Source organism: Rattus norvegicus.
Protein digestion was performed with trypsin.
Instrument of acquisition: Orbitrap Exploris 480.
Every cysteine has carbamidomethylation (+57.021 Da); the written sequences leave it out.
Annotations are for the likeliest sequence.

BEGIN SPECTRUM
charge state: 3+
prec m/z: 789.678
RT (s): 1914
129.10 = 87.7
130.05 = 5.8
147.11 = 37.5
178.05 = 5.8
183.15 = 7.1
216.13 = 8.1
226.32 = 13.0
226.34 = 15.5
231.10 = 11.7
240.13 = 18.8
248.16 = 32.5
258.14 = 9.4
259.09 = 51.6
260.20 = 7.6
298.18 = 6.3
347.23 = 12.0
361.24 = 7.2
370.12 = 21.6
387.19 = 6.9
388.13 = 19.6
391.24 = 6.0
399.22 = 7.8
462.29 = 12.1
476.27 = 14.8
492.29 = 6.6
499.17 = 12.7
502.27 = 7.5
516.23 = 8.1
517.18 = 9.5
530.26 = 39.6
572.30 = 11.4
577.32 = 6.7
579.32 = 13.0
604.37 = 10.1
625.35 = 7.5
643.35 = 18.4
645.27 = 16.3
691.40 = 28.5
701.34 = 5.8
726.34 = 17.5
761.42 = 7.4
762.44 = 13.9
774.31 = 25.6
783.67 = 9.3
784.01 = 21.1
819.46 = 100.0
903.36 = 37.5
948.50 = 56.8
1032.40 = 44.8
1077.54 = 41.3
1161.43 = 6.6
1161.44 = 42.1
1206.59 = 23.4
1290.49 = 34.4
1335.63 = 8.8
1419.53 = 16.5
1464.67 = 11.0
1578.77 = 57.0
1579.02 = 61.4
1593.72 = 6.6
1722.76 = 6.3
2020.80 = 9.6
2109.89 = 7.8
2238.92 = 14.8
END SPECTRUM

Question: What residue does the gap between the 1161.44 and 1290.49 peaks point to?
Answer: The gap equals 129.05 and corresponds to glutamate (E), which has a residue mass of 129.04.

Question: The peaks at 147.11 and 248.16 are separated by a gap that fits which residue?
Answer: The interval measures 101.05 and matches threonine (T), residue mass 101.05.

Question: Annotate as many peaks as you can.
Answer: 147.11 (y1 +K), 248.16 (y2 +T), 347.23 (y3 +V), 476.27 (y4 +E), 604.37 (y5 +K), 691.40 (y6 +S), 762.44 (y7 +A), 819.46 (y8 +G), 948.50 (y9 +E), 1077.54 (y10 +E), 1206.59 (y11 +E), 1335.63 (y12 +E), 1464.67 (y13 +E), 1593.72 (y14 +E), 1722.76 (y15 +E), 2109.89 (y18 +EEE), 2238.92 (y19 +E), 258.14 (b2 +KE), 387.19 (b3 +E), 516.23 (b4 +E), 645.27 (b5 +E), 774.31 (b6 +E), 903.36 (b7 +E), 1032.40 (b8 +E), 1161.44 (b9 +E), 1290.49 (b10 +E), 1419.53 (b11 +E), 2020.80 (b17), 129.10 (y1-18), 530.26 (y10-18^2+), 240.13 (b2-18), 783.67 (precursor-18^3+), 784.01 (precursor-17^3+), 216.13 (internal-SK), 231.10 (internal-EE-28), 259.09 (internal-EE), 370.12 (internal-EEE-18), 388.13 (internal-EEE), 517.18 (internal-EEEE)

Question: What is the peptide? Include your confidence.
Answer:
1. KEEEEEEEEEEEGASKEVTK	very strong, 99%

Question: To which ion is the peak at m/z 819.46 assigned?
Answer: Assignment for m/z 819.46: y8, i.e. the last 8 residues (GASKEVTK), charge 1+.